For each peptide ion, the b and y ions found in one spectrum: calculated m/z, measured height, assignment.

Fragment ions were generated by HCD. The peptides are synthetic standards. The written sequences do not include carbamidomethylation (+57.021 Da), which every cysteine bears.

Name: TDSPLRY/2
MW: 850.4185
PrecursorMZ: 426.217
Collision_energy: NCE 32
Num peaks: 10
182.081 500 y(1)
217.082 509 b(2)
274.663 260 y(4)++
304.114 40 b(3)
318.179 40 y(5)++
338.182 120 y(2)
451.266 200 y(3)
548.319 709 y(4)
635.351 999 y(5)
750.378 220 y(6)

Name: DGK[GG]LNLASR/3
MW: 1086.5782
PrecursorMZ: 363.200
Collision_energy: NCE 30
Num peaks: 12
167.098 20 y(3)++
173.056 60 b(2)
175.119 300 y(1)
223.640 20 y(4)++
262.151 549 y(2)
333.188 999 y(3)
415.194 250 b(3)
446.272 410 y(4)
528.278 110 b(4)
560.315 250 y(5)
642.321 50 b(5)
673.399 110 y(6)

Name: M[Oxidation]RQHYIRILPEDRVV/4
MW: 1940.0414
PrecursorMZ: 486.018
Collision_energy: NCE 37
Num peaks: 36
118.086 90 y(1)
216.605 50 b(3)++
217.155 50 y(2)
285.134 230 b(4)++
304.144 100 b(2)
309.166 10 y(5)++
334.508 480 b(7)+++
357.693 410 y(6)++
366.666 150 b(5)++
372.203 180 b(8)+++
373.256 569 y(3)
409.897 190 b(9)+++
423.208 60 b(6)++
432.202 200 b(3)
442.248 30 b(10)+++
470.777 40 y(8)++
488.283 959 y(4)
501.259 559 b(7)++
503.956 100 y(12)+++
523.605 20 b(12)+++
548.827 100 y(9)++
557.801 250 b(8)++
569.261 330 b(4)
575.639 50 b(13)+++
598.676 50 y(14)+++
605.369 759 y(10)++
614.343 400 b(9)++
617.325 809 y(5)
686.901 979 y(11)++
714.378 999 y(6)
727.390 30 b(11)++
732.325 30 b(5)
755.430 50 y(12)++
784.904 30 b(12)++
827.462 90 y(7)
940.546 70 y(8)